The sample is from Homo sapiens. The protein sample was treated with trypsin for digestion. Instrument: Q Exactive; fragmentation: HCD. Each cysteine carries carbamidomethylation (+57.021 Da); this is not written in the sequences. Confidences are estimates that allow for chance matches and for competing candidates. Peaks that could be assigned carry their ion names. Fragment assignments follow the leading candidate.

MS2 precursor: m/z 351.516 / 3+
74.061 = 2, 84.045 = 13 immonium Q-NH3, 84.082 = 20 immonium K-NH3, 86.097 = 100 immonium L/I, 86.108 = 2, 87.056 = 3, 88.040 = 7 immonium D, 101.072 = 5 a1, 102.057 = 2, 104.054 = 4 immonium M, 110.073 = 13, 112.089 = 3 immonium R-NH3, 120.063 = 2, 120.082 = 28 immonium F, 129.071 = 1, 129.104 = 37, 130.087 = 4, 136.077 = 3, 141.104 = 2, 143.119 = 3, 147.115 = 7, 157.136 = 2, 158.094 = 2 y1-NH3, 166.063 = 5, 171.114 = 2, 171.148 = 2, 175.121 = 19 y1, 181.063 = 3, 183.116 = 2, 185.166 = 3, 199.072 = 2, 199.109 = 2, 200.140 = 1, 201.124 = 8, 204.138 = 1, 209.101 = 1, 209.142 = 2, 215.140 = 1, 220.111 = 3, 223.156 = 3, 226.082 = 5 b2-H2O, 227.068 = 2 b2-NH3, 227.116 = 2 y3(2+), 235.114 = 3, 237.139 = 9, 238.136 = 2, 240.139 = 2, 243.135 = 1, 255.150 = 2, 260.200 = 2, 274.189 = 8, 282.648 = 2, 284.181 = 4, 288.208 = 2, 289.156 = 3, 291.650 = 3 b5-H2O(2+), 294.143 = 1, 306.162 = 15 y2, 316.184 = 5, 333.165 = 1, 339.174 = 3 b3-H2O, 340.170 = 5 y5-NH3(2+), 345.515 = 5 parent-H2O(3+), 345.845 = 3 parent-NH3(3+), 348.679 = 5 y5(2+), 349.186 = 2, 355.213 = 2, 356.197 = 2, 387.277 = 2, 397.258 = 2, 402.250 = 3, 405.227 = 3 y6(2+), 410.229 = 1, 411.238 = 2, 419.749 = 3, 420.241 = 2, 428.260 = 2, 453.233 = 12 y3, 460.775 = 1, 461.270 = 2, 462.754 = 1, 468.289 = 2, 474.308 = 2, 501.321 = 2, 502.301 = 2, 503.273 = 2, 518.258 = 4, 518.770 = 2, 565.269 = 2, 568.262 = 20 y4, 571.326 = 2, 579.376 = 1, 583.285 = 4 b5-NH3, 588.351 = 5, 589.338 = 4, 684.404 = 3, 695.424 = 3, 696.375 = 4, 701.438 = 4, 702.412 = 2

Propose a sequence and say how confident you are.
1. QDLKDFMR	0.99

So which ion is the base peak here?
m/z 86.097 is identified as immonium L/I, representing the immonium ion of leucine or isoleucine.